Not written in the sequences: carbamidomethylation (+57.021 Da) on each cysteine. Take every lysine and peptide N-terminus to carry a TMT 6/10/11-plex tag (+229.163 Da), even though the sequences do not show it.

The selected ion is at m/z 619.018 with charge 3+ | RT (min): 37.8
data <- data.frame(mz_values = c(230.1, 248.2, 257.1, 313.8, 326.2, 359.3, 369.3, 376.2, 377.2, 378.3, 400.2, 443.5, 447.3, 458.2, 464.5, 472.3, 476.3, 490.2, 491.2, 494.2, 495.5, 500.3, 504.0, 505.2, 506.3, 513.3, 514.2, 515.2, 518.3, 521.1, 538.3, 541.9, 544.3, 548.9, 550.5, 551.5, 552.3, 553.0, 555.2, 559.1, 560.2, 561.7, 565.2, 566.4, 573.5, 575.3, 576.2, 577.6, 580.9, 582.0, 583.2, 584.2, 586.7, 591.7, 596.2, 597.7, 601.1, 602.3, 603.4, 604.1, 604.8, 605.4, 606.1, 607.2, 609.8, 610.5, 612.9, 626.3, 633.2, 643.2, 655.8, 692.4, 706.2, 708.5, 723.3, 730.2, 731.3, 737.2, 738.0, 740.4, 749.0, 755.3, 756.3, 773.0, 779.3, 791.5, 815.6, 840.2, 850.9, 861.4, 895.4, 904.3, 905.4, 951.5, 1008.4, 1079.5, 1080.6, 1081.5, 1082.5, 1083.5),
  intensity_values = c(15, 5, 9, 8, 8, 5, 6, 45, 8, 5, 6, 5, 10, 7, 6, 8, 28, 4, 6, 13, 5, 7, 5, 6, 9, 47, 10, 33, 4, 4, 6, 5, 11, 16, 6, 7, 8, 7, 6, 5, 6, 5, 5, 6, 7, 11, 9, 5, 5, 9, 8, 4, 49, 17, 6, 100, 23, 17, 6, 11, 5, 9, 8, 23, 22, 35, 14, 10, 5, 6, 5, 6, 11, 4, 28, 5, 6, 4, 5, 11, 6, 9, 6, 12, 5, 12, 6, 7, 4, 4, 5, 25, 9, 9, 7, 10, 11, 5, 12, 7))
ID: EIM[+15.9949]SPTPVELHK
Conf.: 99%
Lower-ranked matches: none close
PTMs: oxidation on M3
Monoisotopic mass: 1854.0327 Da
Explained intensity: 24%
Organism: Homo sapiens
Measured neutral mass: 1854.032 Da
Stretches of unproven order: M3-S4, P5-T6, P7-V8
Marked peaks: 513.3: y2; 376.2: y1; 476.3: y6 2+; 904.3: b6; 575.3: y8 2+; 706.2: b4; 514.2: y2 iso1; 626.3: y3; 755.3: y4; 257.1: y2 2+; 951.5: y6; 905.4: b6 iso1; 472.3: b2; 313.8: y3 2+; 377.2: y1 iso1; 692.4: y10 2+; 756.3: y4 iso1; 749.0: y11 2+

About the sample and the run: The material is from Homo sapiens. Recorded for this sample: material: cells (streptavidin-enriched proximity-labeled proteins); genotype: doxycycline-inducible AT1R-APEX overexpression; extract: biotin-streptavidin enrichment; method: TMT multiplexed labeling, Orbitrap. Proteins were digested with trypsin. Fragmentation by CID. Fragment masses are of low resolution, good to about 0.5 m/z.